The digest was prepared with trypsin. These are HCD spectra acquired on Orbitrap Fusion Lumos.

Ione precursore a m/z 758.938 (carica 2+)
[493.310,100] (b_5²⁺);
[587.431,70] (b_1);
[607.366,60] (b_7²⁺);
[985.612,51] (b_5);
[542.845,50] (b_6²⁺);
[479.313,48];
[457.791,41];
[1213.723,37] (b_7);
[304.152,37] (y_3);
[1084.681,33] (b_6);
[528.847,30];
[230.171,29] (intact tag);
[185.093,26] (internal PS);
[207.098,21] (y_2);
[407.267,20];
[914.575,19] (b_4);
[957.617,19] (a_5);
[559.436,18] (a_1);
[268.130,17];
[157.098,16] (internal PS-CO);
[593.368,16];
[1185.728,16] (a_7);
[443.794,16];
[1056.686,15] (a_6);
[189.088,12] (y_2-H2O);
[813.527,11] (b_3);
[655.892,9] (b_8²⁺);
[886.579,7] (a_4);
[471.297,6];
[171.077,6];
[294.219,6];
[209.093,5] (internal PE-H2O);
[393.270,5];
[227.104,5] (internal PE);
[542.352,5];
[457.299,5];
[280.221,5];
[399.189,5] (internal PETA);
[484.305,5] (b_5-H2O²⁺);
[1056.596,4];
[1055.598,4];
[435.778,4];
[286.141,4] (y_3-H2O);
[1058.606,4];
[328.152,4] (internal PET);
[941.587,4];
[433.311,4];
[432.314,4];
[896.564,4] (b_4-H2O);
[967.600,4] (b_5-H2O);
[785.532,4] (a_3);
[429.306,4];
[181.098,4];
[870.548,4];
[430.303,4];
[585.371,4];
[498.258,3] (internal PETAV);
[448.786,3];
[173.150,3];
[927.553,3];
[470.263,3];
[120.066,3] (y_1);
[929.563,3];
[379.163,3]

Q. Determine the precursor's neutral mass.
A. The value is 1515.861 Da, the product of (m/z − 1.00728) and 2.

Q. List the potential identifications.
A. [+229.1629]-K[+229.1629]PETAVEPST
Match confidence: 99%